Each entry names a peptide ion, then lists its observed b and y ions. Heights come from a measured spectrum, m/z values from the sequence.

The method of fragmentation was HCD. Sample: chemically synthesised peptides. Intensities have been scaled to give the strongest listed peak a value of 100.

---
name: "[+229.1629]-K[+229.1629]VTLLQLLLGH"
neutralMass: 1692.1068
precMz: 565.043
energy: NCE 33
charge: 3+
mz_array: [156.077,213.098,294.218,326.182,343.752,394.276,439.266,450.818,507.360,552.350,571.389,627.931,684.473,741.015,769.526,900.628,1013.712,1141.771]
intensity_array: [54.0,44.0,2.0,13.0,2.0,5.0,3.0,10.0,18.0,1.0,92.0,100.0,41.0,6.0,8.0,1.0,2.0,2.0]
annotation: ["y1","y2","b1 2+","y3","b2 2+","b3 2+","y4","b4 2+","b5 2+","y5","b6 2+","b7 2+","b8 2+","b9 2+","b10 2+","b4","b5","b6"]

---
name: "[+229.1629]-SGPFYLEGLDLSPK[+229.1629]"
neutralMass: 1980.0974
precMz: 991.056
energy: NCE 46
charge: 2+
mz_array: [317.202,374.224,376.276,471.276,473.328,560.361,618.345,673.445,781.408,788.472,894.492,958.577,1023.535,1080.556,1308.667]
intensity_array: [73.0,62.0,51.0,11.0,100.0,15.0,53.0,7.0,37.0,2.0,10.0,1.0,7.0,6.0,5.0]
annotation: ["b1","b2","y1","b3","y2","y3","b4","y4","b5","y5","b6","y7","b7","b8","b10"]

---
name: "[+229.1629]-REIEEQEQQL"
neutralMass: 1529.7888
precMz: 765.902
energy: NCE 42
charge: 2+
mz_array: [132.102,260.160,386.271,443.745,507.775,515.314,572.296,628.398,636.325,700.354,757.441,886.483,1014.542,1143.584,1271.643]
intensity_array: [26.0,8.0,34.0,89.0,92.0,26.0,100.0,10.0,46.0,6.0,40.0,64.0,34.0,41.0,14.0]
annotation: ["y1","y2","b1","b5 2+","b6 2+","b2","b7 2+","b3","b8 2+","b9 2+","b4","b5","b6","b7","b8"]

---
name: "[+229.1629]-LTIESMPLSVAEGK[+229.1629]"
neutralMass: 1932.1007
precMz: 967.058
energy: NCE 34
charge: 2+
mz_array: [343.254,376.276,433.297,444.302,515.311,557.386,562.340,633.377,686.429,732.445,773.461,819.477,904.501,932.561,1001.554,1029.614,1114.638,1160.655,1201.670,1247.687,1300.738,1371.776,1376.729,1489.813,1500.818,1557.840,1590.861]
intensity_array: [54.0,17.0,68.0,49.0,2.0,32.0,24.0,44.0,53.0,13.0,56.0,23.0,61.0,5.0,3.0,100.0,9.0,14.0,8.0,23.0,5.0,5.0,17.0,7.0,6.0,2.0,11.0]
annotation: ["b1","y1","y2","b2","y8 2+","b3","y3","y4","b4","y5","b5","y6","b6","y7","b7","y8","b8","y9","b9","y10","b10","b11","y11","y12","b12","b13","y13"]